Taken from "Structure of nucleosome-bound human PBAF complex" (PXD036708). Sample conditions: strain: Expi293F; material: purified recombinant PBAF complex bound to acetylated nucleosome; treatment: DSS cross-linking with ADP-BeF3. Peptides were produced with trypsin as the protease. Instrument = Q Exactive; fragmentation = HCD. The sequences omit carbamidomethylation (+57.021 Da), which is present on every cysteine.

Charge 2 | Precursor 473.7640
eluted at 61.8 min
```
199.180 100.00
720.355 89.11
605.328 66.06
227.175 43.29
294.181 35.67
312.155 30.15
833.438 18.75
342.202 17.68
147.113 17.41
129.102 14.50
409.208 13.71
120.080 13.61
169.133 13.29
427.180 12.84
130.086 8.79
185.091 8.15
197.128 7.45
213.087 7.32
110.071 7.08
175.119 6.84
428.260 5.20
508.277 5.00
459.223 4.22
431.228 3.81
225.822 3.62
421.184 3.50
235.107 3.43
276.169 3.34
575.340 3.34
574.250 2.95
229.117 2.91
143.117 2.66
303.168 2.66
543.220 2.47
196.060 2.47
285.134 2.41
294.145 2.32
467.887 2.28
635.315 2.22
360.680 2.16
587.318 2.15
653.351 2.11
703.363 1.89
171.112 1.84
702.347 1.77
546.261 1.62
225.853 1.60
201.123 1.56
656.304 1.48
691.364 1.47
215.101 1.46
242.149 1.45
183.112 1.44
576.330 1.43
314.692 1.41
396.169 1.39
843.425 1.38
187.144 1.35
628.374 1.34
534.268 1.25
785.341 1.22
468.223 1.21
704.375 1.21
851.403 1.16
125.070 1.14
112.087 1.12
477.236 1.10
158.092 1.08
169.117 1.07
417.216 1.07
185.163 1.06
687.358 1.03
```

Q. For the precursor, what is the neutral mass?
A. (m/z − 1.00728) × 2 = 945.513 Da.

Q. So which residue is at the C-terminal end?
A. Lysine, written K.

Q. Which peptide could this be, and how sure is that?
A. LLDPVDFK, probability 99%

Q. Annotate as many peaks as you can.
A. 120.08 F immonium | 129.10 y(1)-H2O | 130.09 y(1)-NH3 | 147.11 y(1) | 169.13 PV-CO internal | 185.09 DP-CO internal | 197.13 PV internal | 199.18 a(2) | 201.12 LD-CO internal | 213.09 DP internal | 215.10 VD internal | 227.18 b(2) | 229.12 LD internal | 276.17 y(2)-H2O | 294.18 y(2) | 303.17 y(5)++ | 312.16 DPV internal | 342.20 b(3) | 360.68 y(6)++ | 409.21 y(3) | 427.18 DPVD internal | 459.22 PVDF internal | 508.28 y(4) | 587.32 y(5)-H2O | 605.33 y(5) | 653.35 b(6) | 702.35 y(6)-H2O | 720.36 y(6) | 833.44 y(7)

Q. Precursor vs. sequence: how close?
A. m/z calculated: 473.7658. Resulting error: -3.9 ppm.